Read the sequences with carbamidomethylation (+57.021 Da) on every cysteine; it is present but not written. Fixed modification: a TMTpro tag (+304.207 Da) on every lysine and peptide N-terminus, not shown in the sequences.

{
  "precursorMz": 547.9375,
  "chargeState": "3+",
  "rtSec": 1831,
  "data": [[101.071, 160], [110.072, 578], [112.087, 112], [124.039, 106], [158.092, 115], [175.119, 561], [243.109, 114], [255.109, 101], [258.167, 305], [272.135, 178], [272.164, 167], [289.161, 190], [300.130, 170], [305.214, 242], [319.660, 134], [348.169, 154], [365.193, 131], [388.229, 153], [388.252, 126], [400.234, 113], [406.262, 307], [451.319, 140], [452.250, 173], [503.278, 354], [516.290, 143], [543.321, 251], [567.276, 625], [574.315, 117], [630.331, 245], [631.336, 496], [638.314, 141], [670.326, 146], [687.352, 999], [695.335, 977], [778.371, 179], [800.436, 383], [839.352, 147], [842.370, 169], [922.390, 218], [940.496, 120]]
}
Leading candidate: M(ox)DAGM(ox)IGNQVNR 99%
Calculated mass: 1640.7935 Da | Precursor mass error: -1.7 ppm | Bond coverage: 11 of 11 | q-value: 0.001 | Observed mass: 1640.791 Da
Peak assignments:
mz,ion
175.119,y(1)
289.161,y(2)
388.229,y(3)
516.290,y(4)
630.331,y(5)
687.352,y(6)
800.436,y(7)
452.250,b(1)
567.276,b(2)
638.314,b(3)
695.335,b(4)
842.370,b(5)
158.092,y(1)-NH3
272.135,y(2)-NH3
670.326,y(6)-NH3
940.496,y(9)-CH4SO
503.278,b(2)-CH4SO
574.315,b(3)-CH4SO
631.336,b(4)-CH4SO
778.371,b(5)-CH4SO
243.109,int. NQ
300.130,int. GNQ
101.071,Q immonium
112.087,R-NH3 immonium
305.214,tag ion

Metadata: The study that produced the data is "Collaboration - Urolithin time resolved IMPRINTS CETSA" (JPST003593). Sample source (organism): Homo sapiens. Experimental condition: strain: HEK293; material: cells; fraction: 2. Proteins were digested with trypsin. Peptides were fragmented with HCD and the spectra were recorded on Q Exactive.